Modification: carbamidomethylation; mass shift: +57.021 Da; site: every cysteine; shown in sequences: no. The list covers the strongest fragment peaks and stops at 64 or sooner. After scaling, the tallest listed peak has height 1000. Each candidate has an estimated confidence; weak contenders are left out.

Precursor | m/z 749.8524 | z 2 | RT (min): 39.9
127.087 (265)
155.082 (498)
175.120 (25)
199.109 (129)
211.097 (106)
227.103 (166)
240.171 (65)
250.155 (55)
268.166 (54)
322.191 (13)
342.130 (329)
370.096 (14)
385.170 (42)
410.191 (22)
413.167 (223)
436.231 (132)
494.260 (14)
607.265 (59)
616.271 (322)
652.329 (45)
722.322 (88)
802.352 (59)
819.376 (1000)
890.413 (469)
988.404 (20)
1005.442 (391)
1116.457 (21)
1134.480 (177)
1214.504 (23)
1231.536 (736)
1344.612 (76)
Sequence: GPLPEDAPGNDNFR (confidence 99%)
Mods: none
Calculated monoisotopic mass: 1497.6848 Da
Error: +3.6 ppm
Intensity explained: 96%
Bond coverage: 10 of 13
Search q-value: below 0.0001
Taxon: Brucella abortus
Neutral mass: 1497.690 Da
Fragment ions: 127.087 [a2], 155.082 [b2], 175.120 [y1], 199.109 [internal PE-CO], 227.103 [internal PE], 240.171 [a3], 250.155 [b3-H2O], 268.166 [b3], 322.191 [y2], 342.130 [internal PED], 410.191 [y7++], 413.167 [internal PEDA], 436.231 [y3], 494.260 [b5], 607.265 [y11-H2O++], 616.271 [y11++], 722.322 [y6], 802.352 [y7-NH3], 819.376 [y7], 890.413 [y8], 988.404 [y9-NH3], 1005.442 [y9], 1134.480 [y10], 1214.504 [y11-NH3], 1231.536 [y11], 1344.612 [y12]

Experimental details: The sample comes from Brucella abortus. Sample details: strain: 104-M; material: cells. Proteins were subjected to digestion with trypsin. The measurements were made on Q Exactive.